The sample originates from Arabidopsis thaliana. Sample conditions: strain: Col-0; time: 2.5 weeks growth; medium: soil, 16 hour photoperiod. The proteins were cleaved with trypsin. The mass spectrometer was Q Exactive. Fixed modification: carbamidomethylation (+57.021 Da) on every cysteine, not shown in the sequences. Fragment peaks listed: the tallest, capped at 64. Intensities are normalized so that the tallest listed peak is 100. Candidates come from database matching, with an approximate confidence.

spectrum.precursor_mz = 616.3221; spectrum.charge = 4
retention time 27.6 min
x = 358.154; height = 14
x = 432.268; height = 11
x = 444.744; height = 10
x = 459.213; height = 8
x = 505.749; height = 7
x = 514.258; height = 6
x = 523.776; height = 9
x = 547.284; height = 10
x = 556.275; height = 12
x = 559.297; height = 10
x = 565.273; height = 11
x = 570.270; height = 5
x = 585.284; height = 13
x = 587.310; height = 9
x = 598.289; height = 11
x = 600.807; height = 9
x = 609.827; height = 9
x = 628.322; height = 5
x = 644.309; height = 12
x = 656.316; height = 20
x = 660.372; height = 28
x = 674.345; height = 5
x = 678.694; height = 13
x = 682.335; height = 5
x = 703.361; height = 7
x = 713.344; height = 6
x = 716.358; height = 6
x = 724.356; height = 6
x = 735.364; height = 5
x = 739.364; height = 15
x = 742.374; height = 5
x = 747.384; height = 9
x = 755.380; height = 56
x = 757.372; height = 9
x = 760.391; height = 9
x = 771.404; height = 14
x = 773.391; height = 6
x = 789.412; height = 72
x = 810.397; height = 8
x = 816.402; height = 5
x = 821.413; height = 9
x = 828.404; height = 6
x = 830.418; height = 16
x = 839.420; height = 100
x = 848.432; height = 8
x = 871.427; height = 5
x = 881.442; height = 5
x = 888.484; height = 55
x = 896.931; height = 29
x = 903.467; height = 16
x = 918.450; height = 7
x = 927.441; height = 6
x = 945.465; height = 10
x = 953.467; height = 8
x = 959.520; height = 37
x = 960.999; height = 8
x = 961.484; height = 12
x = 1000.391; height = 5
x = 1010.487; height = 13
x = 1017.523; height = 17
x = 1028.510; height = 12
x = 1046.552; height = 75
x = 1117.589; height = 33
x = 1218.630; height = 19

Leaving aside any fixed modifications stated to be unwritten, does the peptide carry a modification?
No.

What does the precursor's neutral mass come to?
Computed: 2461.259 Da. Method: (m/z − 1.00728) × 4.

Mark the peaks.
  444.74 y7(2+)
  459.21 int. TELD
  523.78 y9(2+)
  547.28 y4
  559.30 y10(2+)
  609.83 y11(2+)
  660.37 y5
  747.38 y14(2+)
  755.38 y21(3+)
  771.40 y6-18
  789.41 y6
  830.42 y16-18(2+)
  839.42 y16(2+)
  888.48 y7
  903.47 y17(2+)
  959.52 y8
  1017.52 y19(2+)
  1046.55 y9
  1117.59 y10
  1218.63 y11

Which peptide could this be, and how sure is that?
VVTELDKPSSSTTASAVELDREK
Est. probability: 0.99

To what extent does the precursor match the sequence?
Computed m/z 616.3210, giving +1.8 ppm error.

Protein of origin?
Chlorophyllide a oxygenase, chloroplastic (CAO, Q9MBA1), residues 174 to 196 (shared; other genes: 1).

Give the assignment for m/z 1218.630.
That peak, m/z 1218.630, is y11: the last 11 residues (TASAVELDREK), charge 1+.